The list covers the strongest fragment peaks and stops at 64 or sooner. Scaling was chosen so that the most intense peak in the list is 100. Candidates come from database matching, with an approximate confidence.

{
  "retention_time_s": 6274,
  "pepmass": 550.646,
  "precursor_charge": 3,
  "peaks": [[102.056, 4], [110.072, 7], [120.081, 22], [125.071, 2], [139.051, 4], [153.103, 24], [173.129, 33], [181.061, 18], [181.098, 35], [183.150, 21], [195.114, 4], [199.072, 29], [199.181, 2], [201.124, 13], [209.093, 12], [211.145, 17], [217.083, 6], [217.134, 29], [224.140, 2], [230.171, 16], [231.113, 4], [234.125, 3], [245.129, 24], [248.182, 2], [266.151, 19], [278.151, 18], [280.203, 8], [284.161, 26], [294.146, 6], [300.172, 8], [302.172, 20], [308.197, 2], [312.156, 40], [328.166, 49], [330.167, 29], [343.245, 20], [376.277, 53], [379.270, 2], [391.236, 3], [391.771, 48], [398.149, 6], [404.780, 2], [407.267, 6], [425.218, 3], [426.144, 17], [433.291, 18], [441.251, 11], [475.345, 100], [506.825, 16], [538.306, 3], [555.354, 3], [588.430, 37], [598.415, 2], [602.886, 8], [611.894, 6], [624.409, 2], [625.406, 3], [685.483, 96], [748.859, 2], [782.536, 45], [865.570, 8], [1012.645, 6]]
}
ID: (ac)-SSILPFT(ph)PPIVK(tmt), confident
Modifications: acetylation on the N-terminus, phosphorylation on T7 and a TMT 6/10/11-plex tag on K12
Elemental formula: C73[13C]4H126N14[15N]O22P
Calculated monoisotopic mass: 1648.9044 Da
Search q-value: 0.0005
Protein match: Mothers against decapentaplegic homolog 3 (Smad3, Q8BUN5)
Location: 2-13
Taxon: Mus musculus
Observed mass: 1648.916 Da
Residues whose order the peaks leave open: S1-S2, L4-T7
Explained peaks: 376.277 y_1; 475.345 y_2; 588.430 y_3; 685.483 y_4; 343.245 y_4++; 782.536 y_5; 391.771 y_5++; 217.083 b_2; 330.167 b_3; 865.570 y_6-H3PO4; 433.291 y_6-H3PO4++; 1012.645 y_7-H3PO4; 506.825 y_7-H3PO4++; 555.354 y_8-H3PO4++; 611.894 y_9-H3PO4++; 199.072 b_2-H2O; 312.156 b_3-H2O; 102.056 a_1; 302.172 a_3; 173.129 internal-SI-CO; 183.150 internal-LP-CO; 195.114 internal-PP; 201.124 internal-SI; 211.145 internal-LP; 217.134 internal-PF-CO; 245.129 internal-PF; 308.197 internal-PPI; 407.267 internal-PPIV; 426.144 internal-PFT(ph); 120.081 immonium F; 230.171 intact tag

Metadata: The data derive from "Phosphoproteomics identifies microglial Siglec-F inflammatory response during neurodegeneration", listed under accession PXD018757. Species of origin: Mus musculus. The sample: method: TMT labelled, phosphopeptide enrichment, LC-MS/MS. Digestion was done with trypsin. MS2 fragmentation method: HCD.